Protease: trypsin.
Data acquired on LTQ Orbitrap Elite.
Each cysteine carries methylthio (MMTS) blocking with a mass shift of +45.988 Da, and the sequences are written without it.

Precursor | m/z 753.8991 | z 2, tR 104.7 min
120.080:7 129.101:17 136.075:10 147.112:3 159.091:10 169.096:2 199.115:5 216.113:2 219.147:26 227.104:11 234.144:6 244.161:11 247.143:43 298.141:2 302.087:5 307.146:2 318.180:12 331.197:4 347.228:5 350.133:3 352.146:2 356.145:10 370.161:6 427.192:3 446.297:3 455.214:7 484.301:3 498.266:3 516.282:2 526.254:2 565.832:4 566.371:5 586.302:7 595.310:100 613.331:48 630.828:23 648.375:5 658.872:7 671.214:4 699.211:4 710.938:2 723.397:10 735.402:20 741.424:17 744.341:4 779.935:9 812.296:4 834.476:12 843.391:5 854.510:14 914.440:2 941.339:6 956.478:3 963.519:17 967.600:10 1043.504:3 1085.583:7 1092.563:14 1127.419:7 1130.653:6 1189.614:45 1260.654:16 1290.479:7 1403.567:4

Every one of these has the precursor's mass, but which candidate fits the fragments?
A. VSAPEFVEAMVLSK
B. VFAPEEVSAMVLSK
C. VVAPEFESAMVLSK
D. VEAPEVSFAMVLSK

B = VFAPEEVSAMVLSK. Number of matched b and y ions: 5 for A, 15 for B, 6 for C and 6 for D.

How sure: 0.99
Annotated peaks: 120.080 (imm. F), 129.101 (y1-H2O), 147.112 (y1), 169.096 (int AP), 219.147 (a2), 227.104 (int PE), 234.144 (y2), 247.143 (b2), 298.141 (int APE), 318.180 (b3), 347.228 (y3), 356.145 (int PEE), 446.297 (y4), 455.214 (int PEEV), 586.302 (y11-H2O++), 595.310 (y11++), 630.828 (y12++), 648.375 (y6), 735.402 (y7), 834.476 (y8), 963.519 (y9), 1092.563 (y10), 1189.614 (y11), 1260.654 (y12)